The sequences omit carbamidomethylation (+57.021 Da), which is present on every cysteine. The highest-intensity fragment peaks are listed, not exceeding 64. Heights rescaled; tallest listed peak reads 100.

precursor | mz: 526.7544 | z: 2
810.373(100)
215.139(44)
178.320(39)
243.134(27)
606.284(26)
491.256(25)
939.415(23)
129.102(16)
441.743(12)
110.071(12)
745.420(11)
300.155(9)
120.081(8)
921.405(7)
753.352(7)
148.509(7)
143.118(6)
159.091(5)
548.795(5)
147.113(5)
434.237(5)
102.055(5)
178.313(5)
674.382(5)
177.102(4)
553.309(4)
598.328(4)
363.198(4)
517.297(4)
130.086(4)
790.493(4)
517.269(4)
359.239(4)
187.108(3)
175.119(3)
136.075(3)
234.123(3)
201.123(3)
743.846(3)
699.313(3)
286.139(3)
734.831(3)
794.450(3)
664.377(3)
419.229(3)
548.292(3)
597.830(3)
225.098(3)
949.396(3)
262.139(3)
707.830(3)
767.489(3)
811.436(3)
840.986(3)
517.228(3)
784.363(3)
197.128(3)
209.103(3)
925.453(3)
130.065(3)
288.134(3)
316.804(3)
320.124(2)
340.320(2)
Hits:
1) LEGFDGATSR (prob. 99%)
Modified residues: none
Precursor error: +0.8 ppm
Share of listed intensity explained: 55%
Measured neutral mass: 1051.494 Da
Residues whose order the peaks leave open: T8-S9
Peaks accounted for:
y1	175.119
y3	363.198
y4	434.237
y5	491.256
y6	606.284
y7	753.352
y8	810.373
y9	939.415
b2	243.134
b3	300.155
y9-H2O	921.405
a2	215.139
internal GFD	320.124
imm E	102.055
imm F	120.081

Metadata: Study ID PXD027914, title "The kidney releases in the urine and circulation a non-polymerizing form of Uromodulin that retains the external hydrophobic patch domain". The sample: organism: Homo sapiens; method: Orbitrap Fusion Lumos, trypsin digest, EThcD. Protease: trypsin. Note that fragmentation was by HCD.